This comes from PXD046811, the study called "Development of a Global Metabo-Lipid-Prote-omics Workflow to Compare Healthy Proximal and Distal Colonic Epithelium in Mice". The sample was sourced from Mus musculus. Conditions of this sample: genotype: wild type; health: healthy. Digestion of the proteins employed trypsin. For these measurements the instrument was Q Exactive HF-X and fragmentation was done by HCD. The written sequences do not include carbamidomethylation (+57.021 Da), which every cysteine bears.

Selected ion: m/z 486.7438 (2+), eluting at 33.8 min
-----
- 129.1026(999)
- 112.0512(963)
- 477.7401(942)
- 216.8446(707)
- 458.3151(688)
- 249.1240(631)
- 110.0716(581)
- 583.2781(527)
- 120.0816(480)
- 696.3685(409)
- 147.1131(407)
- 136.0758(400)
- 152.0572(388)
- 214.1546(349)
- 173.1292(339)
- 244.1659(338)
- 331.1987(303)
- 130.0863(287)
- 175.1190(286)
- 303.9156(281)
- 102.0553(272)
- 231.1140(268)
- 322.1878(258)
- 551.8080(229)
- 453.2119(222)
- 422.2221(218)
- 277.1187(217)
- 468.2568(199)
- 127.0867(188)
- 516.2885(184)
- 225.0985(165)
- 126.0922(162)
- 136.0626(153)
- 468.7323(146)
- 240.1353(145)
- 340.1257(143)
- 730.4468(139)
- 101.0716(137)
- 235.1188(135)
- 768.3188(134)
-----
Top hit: EFIDHSPK (confidence 99%)
PTMs: none
Elemental formula: C44H65N11O14
Theoretical neutral mass: 971.4712 Da
Matched intensity: 49%
Cleavages seen: 6 of 7
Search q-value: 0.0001
Source protein: NADH dehydrogenase [ubiquinone] 1 beta subcomplex subunit 5, mitochondrial (Ndufb5, Q9CQH3)
Precursor neutral mass: 971.473 Da
Marked peaks:
a1 102.06
H immonium 110.07
F immonium 120.08
y1-H2O 129.10
y1-NH3 130.09
y1 147.11
HS internal 225.10
y2 244.17
a2 249.12
b2 277.12
y3 331.20
DHS internal 340.13
y7++ 422.22
IDHS internal 453.21
y4 468.26
p-H2O++ 477.74
y6 696.37